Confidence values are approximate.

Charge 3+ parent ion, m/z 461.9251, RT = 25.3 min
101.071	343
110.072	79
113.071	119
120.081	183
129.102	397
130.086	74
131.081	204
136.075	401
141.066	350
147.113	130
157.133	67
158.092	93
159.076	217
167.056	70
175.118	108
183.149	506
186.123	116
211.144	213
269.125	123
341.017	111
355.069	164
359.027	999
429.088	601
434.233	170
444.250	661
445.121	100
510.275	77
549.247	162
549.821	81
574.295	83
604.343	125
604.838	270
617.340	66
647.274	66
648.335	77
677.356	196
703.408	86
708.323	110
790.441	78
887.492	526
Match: GTQPIPLKDGTTR [99%]
PTMs: none; Calculated monoisotopic mass: 1382.7518 Da; Bonds covered: 6 of 12; Source protein: Fumarylacetoacetase (100117860, A0A7M6UW53); Taxon: Nasonia vitripennis; Observed mass: 1382.753 Da
Labelled peaks: {"y1": 175.118, "y4": 434.233, "y6": 677.356, "y7": 790.441, "y8": 887.492, "y8(2+)": 444.250, "b2": 159.076, "y1-NH3": 158.092, "y11-H2O(2+)": 604.343, "y11-NH3(2+)": 604.838, "b2-H2O": 141.066, "b3-H2O": 269.125, "a2": 131.081, "Q immonium": 101.071}

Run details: The sample originates from Nasonia vitripennis. Peptides were produced with trypsin as the protease. The experiment used Q Exactive HF as its mass spectrometer.